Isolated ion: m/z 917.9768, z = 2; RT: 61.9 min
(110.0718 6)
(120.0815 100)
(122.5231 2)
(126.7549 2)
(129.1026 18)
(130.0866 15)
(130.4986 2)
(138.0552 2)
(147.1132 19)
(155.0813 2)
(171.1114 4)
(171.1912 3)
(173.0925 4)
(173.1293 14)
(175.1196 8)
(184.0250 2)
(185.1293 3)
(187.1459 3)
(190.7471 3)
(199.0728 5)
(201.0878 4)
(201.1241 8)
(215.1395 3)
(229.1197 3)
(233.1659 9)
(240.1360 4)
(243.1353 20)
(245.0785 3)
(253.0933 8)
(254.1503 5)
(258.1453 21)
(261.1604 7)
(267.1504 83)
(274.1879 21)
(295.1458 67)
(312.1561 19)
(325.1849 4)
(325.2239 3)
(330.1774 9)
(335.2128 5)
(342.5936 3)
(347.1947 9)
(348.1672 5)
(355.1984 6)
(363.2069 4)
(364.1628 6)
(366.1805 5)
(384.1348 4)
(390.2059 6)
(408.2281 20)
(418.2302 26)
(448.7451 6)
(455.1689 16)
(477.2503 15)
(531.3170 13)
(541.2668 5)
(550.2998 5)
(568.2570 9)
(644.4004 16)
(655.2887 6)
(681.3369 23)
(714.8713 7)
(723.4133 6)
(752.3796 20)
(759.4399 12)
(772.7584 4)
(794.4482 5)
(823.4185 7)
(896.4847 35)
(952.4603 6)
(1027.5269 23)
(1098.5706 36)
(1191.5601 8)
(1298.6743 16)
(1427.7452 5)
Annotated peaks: 147.1132 (y1), 347.1947 (y3), 418.2302 (y4), 531.3170 (y5), 644.4004 (y6), 896.4847 (y8), 448.7451 (y8 2+), 1027.5269 (y9), 1098.5706 (y10), 1298.6743 (y12), 1427.7452 (y13), 295.1458 (b2), 408.2281 (b3), 1191.5601 (b10), 129.1026 (y1-H2O), 130.0866 (y1-NH3), 258.1453 (y2-H2O), 541.2668 (y10-NH3 2+), 267.1504 (a2), 173.0925 (int AE-CO), 173.1293 (int SI-CO), 185.1293 (int IA), 201.0878 (int AE), 201.1241 (int SI), 215.1395 (int LE-CO), 229.1197 (int DI), 233.1659 (int FL-CO), 243.1353 (int LE), 253.0933 (int HD), 261.1604 (int FL), 366.1805 (int HDI), 384.1348 (int MHD), 390.2059 (int FLE), 455.1689 (int AMHD), 110.0718 (H immonium), 120.0815 (F immonium)
Putative peptide: FFLESIAMHDIIAAEK
Reliability: high
Lower-ranked matches: nothing close
PTMs: none | Calculated monoisotopic mass: 1833.9335 Da | Precursor mass error: +3.0 ppm | Cleavages seen: 11 of 15 | Protein match: DNA-dependent protein kinase catalytic subunit (PRKDC, P78527) | Protein positions: 1296-1311 | Taxon: Homo sapiens

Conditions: The sample analysed here came from Homo sapiens. Ion dissociation was performed by HCD.